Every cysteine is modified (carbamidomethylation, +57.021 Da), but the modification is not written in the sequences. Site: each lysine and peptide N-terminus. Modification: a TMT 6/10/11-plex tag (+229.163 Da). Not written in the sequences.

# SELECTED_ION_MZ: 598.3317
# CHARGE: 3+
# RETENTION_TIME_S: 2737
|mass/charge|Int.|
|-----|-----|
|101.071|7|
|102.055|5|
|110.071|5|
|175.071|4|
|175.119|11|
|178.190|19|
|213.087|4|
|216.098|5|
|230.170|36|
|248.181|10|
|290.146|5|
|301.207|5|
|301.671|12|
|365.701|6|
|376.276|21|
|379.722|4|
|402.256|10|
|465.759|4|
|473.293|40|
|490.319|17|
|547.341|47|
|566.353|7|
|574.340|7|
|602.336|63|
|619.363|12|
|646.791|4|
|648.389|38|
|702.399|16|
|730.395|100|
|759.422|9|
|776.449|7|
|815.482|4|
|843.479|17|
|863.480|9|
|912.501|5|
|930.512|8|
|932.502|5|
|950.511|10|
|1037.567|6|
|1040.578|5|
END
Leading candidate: ATAEQISSQTGNK, 99%
Chemical formula: C69[13C]8H131N19[15N]2O27 | Precursor error: +0.0 ppm | Bond coverage: 12 of 12 | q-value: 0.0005 | Taxon: Homo sapiens | Order not fixed by the main ion series: none
Explained peaks: 101.071 is immonium Q | 102.055 is immonium E | 175.071 is int. SS | 216.098 is int. SQ | 230.170 is intact tag | 301.207 is b1 | 376.276 is y1 | 379.722 is y5-H2O++ | 402.256 is b2 | 473.293 is b3 | 490.319 is y2 | 547.341 is y3 | 574.340 is a4 | 602.336 is b4 | 648.389 is y4 | 702.399 is a5 | 730.395 is b5 | 759.422 is y5-NH3 | 776.449 is y5 | 815.482 is a6 | 843.479 is b6 | 863.480 is y6 | 912.501 is b7-H2O | 930.512 is b7 | 932.502 is y7-H2O | 950.511 is y7

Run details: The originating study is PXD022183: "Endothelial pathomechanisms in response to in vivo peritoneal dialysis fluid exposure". Source organism: Homo sapiens. Protein cleavage by trypsin. Acquisition: HCD on Q Exactive.